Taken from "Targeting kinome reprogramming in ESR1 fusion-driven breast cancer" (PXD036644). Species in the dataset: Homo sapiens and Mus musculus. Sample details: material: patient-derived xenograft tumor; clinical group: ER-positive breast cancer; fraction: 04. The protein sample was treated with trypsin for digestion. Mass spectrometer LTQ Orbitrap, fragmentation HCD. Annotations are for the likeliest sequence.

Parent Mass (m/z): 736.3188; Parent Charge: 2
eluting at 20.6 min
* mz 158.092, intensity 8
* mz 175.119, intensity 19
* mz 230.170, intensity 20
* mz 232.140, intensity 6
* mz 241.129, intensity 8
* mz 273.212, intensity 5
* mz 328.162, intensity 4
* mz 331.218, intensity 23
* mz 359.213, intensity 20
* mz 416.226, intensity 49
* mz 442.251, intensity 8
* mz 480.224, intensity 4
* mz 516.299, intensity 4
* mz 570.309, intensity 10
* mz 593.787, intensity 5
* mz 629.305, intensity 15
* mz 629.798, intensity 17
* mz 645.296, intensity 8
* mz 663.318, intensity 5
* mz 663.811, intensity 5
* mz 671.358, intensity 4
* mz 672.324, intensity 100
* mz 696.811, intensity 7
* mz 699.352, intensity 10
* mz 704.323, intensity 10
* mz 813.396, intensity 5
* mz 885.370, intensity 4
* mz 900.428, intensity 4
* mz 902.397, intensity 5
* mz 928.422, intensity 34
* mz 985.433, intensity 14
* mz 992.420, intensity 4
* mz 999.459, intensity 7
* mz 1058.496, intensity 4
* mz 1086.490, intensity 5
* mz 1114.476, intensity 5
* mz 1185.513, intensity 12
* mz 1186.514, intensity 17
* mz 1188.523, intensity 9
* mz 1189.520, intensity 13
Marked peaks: 158.092 (y1-NH3), 175.119 (y1), 230.170 (whole tag), 331.218 (a1), 359.213 (b1), 416.226 (y4-CH4SO), 442.251 (b2-CH4SO), 480.224 (y4), 570.309 (b3-CH4SO), 645.296 (y6-CH4SO), 699.352 (b4-CH4SO), 704.323 (precursor-CH4SO++), 813.396 (b5-CH4SO), 902.397 (y8-CH4SO), 928.422 (b6-CH4SO), 992.420 (b6), 999.459 (b7-CH4SO), 1086.490 (b8-CH4SO)
Ranked matches:
1) (tmt)-EM(ox)QENDASM(ox)R, probability 90%
Modified residues: a TMT 6/10/11-plex tag on the N-terminus, oxidation on M2 and oxidation on M9 | Molecular formula: C53[13C]4H95N16[15N]O24S2 | Calculated monoisotopic mass: 1470.6282 Da | Error: -3.5 ppm | Bond coverage: 3 of 9 | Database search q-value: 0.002 | Protein match: Cytochrome b-c1 complex subunit 1, mitochondrial (UQCRC1, P31930) | Position in protein: 171-180 | Organism: Homo sapiens